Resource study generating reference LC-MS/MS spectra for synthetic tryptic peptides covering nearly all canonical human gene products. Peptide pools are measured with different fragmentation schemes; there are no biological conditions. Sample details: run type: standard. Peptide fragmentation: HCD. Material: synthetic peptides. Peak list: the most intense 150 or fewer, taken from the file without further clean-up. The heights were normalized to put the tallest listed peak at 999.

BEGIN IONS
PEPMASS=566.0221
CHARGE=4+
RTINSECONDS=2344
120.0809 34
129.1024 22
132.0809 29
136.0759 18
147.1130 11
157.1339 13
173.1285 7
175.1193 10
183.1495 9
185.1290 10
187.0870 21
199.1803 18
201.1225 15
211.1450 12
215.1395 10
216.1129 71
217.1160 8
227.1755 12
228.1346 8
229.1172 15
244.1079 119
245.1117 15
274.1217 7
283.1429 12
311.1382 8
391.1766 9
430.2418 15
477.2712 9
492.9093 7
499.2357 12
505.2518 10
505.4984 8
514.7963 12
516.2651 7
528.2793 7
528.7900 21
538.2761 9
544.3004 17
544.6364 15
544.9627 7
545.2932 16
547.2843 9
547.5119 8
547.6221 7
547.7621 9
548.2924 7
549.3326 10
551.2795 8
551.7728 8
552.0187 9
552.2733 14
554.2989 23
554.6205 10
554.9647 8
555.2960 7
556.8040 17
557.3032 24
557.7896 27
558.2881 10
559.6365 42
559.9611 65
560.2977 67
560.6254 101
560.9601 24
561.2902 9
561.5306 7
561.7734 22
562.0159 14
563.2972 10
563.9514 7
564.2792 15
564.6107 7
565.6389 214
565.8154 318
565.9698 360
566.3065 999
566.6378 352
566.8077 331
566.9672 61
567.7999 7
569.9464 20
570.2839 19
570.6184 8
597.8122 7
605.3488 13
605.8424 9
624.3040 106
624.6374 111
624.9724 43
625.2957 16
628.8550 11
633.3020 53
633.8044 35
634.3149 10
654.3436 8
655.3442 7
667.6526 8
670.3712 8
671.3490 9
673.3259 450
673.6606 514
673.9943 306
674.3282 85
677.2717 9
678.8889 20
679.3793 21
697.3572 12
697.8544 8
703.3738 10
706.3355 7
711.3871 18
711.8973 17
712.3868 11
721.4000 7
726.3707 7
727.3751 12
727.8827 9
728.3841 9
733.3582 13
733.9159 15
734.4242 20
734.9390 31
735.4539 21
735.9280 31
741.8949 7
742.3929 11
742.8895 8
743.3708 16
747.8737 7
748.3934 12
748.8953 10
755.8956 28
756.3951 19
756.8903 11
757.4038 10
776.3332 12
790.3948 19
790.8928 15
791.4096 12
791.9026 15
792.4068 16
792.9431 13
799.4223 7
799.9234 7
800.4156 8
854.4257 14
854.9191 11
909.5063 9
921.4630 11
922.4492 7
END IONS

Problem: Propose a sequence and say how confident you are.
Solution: GWFYQWKPYTKVEEEDR
Certainty: 99%
Close rivals: none in contention

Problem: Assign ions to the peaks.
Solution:
| m/z | ion |
|---|---|
| 120.0809 | immonium F |
| 136.0759 | immonium Y |
| 175.1193 | y1+ |
| 201.1225 | VE-CO internal |
| 216.1129 | a2+ |
| 217.1160 | a2+ iso1 |
| 229.1172 | VE internal |
| 244.1079 | b2+ |
| 245.1117 | b2+ iso1 |
| 283.1429 | FY-CO internal |
| 311.1382 | FY internal |
| 391.1766 | b3+ |
| 561.5306 | precursor-H2O++++ |
| 561.7734 | precursor-NH3++++ |
| 569.9464 | y13+++ |
| 570.2839 | y13+++ iso1 |
| 570.6184 | y13+++ iso2 |
| 624.3040 | y14+++ |
| 624.6374 | y14+++ iso1 |
| 624.9724 | y14+++ iso2 |
| 633.3020 | y10++ |
| 633.8044 | y10++ iso1 |
| 673.3259 | y15+++ |
| 673.6606 | y15+++ iso1 |
| 673.9943 | y15+++ iso2 |
| 674.3282 | y15+++ iso3 |
| 677.2717 | y5+ |
| 697.3572 | y11++ |
| 697.8544 | y11++ iso1 |
| 743.3708 | b11++ |
| 776.3332 | y6+ |
| 790.3948 | y12++ |
| 790.8928 | y12++ iso1 |
| 854.4257 | y13++ |

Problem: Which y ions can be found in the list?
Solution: y1, y5, y6, y10, y11, y12, y13, y14 and y15.

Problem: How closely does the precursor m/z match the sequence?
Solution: Referenced to the computed m/z of 566.0220, the error is +0.2 ppm.

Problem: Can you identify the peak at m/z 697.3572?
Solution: m/z: 697.3572 | Ion: y11++ | Description: the last 11 residues (KPYTKVEEEDR), charge 2+